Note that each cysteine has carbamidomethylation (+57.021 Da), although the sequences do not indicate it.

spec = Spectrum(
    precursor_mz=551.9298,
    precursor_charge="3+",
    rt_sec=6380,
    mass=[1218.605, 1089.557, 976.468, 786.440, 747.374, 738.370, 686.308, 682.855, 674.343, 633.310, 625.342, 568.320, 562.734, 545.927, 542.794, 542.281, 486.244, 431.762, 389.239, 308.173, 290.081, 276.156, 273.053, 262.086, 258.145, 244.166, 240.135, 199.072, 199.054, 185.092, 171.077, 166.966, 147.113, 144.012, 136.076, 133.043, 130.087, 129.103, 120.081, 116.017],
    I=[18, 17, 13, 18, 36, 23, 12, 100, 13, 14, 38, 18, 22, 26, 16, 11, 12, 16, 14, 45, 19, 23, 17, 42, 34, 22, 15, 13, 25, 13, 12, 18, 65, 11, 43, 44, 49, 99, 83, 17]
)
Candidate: CEDNCIRGFILEK (secure)
Elemental formula: C69H112N20O23S2; Matched intensity: 65%; Cleavages seen: 8 of 12; Source protein: Glutaryl-CoA dehydrogenase, mitochondrial (Gcdh, Q60759); Observed mass: 1652.768 Da; Stretches of unproven order: C5-I6, R7-I10
Fragment annotation: 120.081 is immonium F, 129.103 is y1-H2O, 130.087 is y1-NH3, 133.043 is a1, 147.113 is y1, 258.145 is y2-H2O, 262.086 is a2, 276.156 is y2, 290.081 is b2, 389.239 is y3, 431.762 is y7^2+, 545.927 is prec-H2O^3+, 568.320 is y9^2+, 625.342 is y10^2+, 674.343 is y11-NH3^2+, 682.855 is y11^2+, 738.370 is y12-H2O^2+, 747.374 is y12^2+

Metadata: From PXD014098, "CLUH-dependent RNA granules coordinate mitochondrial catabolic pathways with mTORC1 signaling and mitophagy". The origin of the sample is Mus musculus. Experimental condition: material: primary hepatocytes; genotype: liver-specific Cluh knockout. Proteolysis was carried out with trypsin. These are HCD spectra acquired on Q Exactive.